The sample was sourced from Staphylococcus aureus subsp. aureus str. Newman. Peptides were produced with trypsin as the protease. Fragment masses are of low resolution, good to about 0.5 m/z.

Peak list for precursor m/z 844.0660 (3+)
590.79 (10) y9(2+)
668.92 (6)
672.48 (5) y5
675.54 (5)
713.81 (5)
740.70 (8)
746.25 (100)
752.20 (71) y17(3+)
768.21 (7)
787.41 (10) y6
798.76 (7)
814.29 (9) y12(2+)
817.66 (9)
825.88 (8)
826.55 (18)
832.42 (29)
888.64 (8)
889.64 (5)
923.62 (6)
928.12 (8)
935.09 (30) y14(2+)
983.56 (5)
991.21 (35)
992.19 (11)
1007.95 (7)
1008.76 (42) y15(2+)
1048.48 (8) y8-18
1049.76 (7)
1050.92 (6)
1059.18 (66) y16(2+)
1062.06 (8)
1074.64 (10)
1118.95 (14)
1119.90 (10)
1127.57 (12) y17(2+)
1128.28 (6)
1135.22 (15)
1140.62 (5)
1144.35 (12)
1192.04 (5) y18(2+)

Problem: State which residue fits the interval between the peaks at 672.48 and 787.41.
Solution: They sit 114.93 apart, and that matches aspartate (D) (residue mass 115.03).

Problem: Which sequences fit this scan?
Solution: FEHTFNQWMENIR[+10.0083]DWTISR[+10.0083] (very strong)

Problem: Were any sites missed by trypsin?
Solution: There are none.

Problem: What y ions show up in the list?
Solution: y5, y6, y9, y12, y14, y15, y16, y17 and y18.

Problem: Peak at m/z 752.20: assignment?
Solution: The peak at m/z 752.20 is the ion y17(3+), which here means the last 17 residues (HTFNQWMENIRDWTISR), charge 3+.